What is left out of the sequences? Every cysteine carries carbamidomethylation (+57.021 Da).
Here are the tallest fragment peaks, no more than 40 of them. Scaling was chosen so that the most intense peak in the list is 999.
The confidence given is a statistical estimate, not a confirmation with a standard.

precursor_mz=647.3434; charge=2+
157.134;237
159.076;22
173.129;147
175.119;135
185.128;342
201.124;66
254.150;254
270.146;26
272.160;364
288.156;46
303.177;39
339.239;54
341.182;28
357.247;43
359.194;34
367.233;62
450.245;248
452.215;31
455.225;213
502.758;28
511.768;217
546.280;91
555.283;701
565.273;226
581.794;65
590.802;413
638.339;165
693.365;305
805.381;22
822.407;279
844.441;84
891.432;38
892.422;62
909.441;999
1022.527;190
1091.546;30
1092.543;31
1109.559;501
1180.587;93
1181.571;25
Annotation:
m/z 175.119: y1
m/z 303.177: y2
m/z 450.245: y3
m/z 565.273: y4
m/z 693.365: y5
m/z 822.407: y6
m/z 909.441: y7
m/z 455.225: y7 2+
m/z 1022.527: y8
m/z 511.768: y8 2+
m/z 1109.559: y9
m/z 555.283: y9 2+
m/z 1180.587: y10
m/z 590.802: y10 2+
m/z 185.128: b2
m/z 272.160: b3
m/z 844.441: b8
m/z 805.381: y6-NH3
m/z 891.432: y7-H2O
m/z 892.422: y7-NH3
m/z 502.758: y8-H2O 2+
m/z 1091.546: y9-H2O
m/z 546.280: y9-H2O 2+
m/z 581.794: y10-H2O 2+
m/z 254.150: b3-H2O
m/z 367.233: b4-H2O
m/z 157.134: a2
m/z 638.339: prec-H2O 2+
m/z 159.076: internal-AS
m/z 173.129: internal-SL-CO
m/z 201.124: internal-SL
m/z 270.146: internal-SLS-H2O
m/z 288.156: internal-SLS
m/z 359.194: internal-ASLS
m/z 1092.543: y9-H2O 13C
Possible peptides:
1. LASLSEKDFQR, high
Mods: none; Elemental formula: C56H92N16O19; Monoisotopic mass: 1292.6725 Da; Precursor error: -0.2 ppm; Explained intensity: 97%; Cleavages seen: 10 of 10; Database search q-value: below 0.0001; From protein: 5-methyltetrahydropteroyltriglutamate--homocysteine methyltransferase (metE, O67606); Organism: Aquifex aeolicus; Stretches of unproven order: none

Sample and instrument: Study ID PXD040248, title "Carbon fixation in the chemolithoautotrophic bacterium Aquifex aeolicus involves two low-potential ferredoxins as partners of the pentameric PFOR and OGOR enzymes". Sample origin: Aquifex aeolicus. Experimental condition: strain: VF5; material: cells; medium: SME mineral medium with H2/CO2 and thiosulfate; time: late exponential phase; extract: soluble fraction. Digestion protease: trypsin. MS2 spectra: HCD, acquired on Q Exactive.